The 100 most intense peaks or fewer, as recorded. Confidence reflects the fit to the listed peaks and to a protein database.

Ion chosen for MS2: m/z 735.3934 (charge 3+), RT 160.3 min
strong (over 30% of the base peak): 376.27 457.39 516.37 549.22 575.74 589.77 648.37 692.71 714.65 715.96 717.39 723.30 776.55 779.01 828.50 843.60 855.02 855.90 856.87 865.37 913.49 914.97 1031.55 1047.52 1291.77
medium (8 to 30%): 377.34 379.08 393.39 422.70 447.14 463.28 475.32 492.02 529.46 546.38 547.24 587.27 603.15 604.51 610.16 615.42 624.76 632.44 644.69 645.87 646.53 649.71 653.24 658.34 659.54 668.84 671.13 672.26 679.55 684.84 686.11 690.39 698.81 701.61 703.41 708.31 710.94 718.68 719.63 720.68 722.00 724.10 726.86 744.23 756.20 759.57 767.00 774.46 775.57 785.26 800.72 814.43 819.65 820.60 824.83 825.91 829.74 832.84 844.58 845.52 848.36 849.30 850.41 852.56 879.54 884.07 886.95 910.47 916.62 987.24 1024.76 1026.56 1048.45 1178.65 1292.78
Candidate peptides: {"(tmt)-AHSFLMDFIHQVGLFGR": "99%"}
Modified residues: a TMT 6/10/11-plex tag on the N-terminus; Precursor error: +0.9 ppm; From protein: Nuclear pore complex protein Nup133 (NUP133, Q8WUM0); Residues: 607-623; Order not fixed by the main ion series: A1-H2, S3-F4, G13-L14, G16-R17
Ions assigned: 379.08 y3; 393.39 b5^2+; 457.39 y8^2+; 516.37 b7^2+; 549.22 y5; 587.27 y10^2+; 589.77 b8^2+ or y15^3+; 646.53 b9^2+; 648.37 y6; 672.26 b4; 714.65 b10^2+; 767.00 y13^2+; 776.55 y7; 779.01 b11^2+; 828.50 b12^2+; 884.07 y15^2+; 913.49 y8 or b14^2+; 916.62 b6; 987.24 b15^2+; 1026.56 y9; 1031.55 b7; 1178.65 b8; 1291.77 b9; 1292.78 b9 isotope

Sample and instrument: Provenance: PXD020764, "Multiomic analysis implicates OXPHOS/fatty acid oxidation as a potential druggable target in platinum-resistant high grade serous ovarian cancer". Biological source: Homo sapiens. Experimental condition: material: cells; health: high grade serous ovarian cancer; extract: acetyl-lysine peptide enrichment (acetylome); multiplexed conditions: cell line pairs (platinum-sensitive and resistant), carboplatin 8 h, 24 h or vehicle, plus bridge channel. The digesting enzyme was trypsin. Spectra were acquired by CID fragmentation; the instrument was Orbitrap Fusion. Fragment tolerance: 0.5 m/z.